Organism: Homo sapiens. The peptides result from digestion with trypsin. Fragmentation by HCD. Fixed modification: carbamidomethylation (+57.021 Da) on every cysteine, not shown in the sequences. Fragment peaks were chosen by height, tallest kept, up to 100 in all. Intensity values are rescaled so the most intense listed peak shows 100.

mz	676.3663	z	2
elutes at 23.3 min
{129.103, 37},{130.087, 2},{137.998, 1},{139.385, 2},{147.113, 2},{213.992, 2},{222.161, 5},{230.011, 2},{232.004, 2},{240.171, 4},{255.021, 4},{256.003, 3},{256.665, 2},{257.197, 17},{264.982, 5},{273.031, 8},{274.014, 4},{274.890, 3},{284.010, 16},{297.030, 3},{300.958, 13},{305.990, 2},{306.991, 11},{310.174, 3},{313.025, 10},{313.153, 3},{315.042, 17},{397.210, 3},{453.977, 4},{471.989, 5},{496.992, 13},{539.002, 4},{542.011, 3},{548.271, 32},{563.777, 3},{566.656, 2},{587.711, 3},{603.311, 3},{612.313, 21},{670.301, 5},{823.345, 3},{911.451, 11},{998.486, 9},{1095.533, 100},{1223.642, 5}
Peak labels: 147.113 = y1 +K, 310.174 = y2 +Y, 397.210 = y3 +S, 670.301 = y6 +GSE, 911.451 = y9 +GAL, 998.486 = y10 +S, 1095.533 = y11 +P, 548.271 = y11++, 1223.642 = y12 +K, 612.313 = y12++, 257.197 = b2 +KK, 603.311 = b12++, 129.103 = y1-H2O, 130.087 = y1-NH3, 240.171 = b2-NH3, 313.153 = int(PSGA)
Best hit: KKPSGALGSESYK, high, 99%
Modifications: none
Elemental formula: C59H98N16O20
Intensity explained: 62%
Backbone bonds with an ion: 8 of 12
From protein: Histone-lysine N-methyltransferase EHMT1 (EHMT1, Q9H9B1)
Position in protein: 450-462
Order not shown by the fragments: G5-L7, G8-E10